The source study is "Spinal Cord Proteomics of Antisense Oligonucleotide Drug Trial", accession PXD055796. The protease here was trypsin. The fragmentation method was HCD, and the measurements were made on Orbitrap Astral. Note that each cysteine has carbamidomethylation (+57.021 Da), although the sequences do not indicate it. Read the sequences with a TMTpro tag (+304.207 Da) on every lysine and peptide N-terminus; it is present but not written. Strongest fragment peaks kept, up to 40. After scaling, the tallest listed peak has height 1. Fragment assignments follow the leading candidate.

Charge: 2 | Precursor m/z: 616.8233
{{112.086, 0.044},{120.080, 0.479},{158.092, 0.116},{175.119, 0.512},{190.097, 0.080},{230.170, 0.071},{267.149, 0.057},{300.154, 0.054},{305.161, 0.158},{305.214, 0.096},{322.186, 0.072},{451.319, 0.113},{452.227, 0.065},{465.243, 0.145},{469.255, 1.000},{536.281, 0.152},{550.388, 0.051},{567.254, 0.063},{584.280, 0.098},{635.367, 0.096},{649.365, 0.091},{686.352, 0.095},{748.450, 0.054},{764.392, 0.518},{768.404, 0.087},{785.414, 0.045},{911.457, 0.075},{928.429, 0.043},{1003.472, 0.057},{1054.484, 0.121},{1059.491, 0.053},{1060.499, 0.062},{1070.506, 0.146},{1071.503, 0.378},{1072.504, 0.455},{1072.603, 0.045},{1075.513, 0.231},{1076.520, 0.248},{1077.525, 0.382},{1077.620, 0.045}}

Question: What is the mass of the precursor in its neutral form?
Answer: Result 1231.632 Da; calc: (m/z − 1.00728) × 2.

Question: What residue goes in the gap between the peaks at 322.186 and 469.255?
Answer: For a gap of 147.069, the match is phenylalanine (F), with residue mass 147.068.

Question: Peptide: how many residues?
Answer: Number of residues: 7.

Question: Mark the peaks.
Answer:
  175.119 y1 +R
  322.186 y2 +F
  469.255 y3 +F
  584.280 y4 +D
  768.404 y6 +AL
  465.243 b1 +C
  536.281 b2 +A
  649.365 b3 +L
  764.392 b4 +D
  911.457 b5 +F
  158.092 y1-NH3
  305.161 y2-NH3
  452.227 y3-NH3
  567.254 y4-NH3
  300.154 internal-ALD
  112.086 imm(R-NH3)
  120.080 imm(F)
  305.214 whole tag

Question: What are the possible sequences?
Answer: CALDFFR (prob. 99%)